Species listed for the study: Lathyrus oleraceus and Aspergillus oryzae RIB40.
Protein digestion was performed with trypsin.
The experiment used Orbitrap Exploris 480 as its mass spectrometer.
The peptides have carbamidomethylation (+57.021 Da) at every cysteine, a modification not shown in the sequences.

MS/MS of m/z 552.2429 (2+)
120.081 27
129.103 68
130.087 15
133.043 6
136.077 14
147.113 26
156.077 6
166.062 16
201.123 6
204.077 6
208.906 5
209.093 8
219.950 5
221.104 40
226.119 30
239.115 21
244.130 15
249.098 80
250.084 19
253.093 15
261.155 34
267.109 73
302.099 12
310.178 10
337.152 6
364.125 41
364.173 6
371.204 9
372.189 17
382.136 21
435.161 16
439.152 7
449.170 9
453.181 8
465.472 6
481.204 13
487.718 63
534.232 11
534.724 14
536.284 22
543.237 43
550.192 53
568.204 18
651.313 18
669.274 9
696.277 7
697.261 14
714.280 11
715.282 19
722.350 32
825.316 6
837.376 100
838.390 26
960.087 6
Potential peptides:
1. EHDADFQNK (confident, 99%)
Chemical formula: C46H66N14O18; Monoisotopic mass: 1102.4680 Da; Precursor error: +3.0 ppm; Share of listed intensity explained: 75%; Backbone bonds with an ion: 8 of 8; Species: Aspergillus oryzae; Observed mass: 1102.471 Da; Peptide ends: one end was not made by the enzyme
Ions assigned: 120.081: F immonium, 129.103: y1-18, 130.087: y1-17, 147.113: y1, 239.115: a2, 244.130: y2-17, 249.098: b2-18, 253.093: internal HD, 261.155: y2, 267.109: b2, 302.099: internal DAD, 364.125: b3-18, 371.204: y3-18, 372.189: y3-17, 382.136: b3, 435.161: b4-18, 449.170: internal DADF, 453.181: b4, 487.718: y8^2, 536.284: y4, 543.237: p-18^2, 550.192: b5-18, 568.204: b5, 651.313: y5, 697.261: b6-18, 715.282: b6, 722.350: y6, 825.316: b7-18, 837.376: y7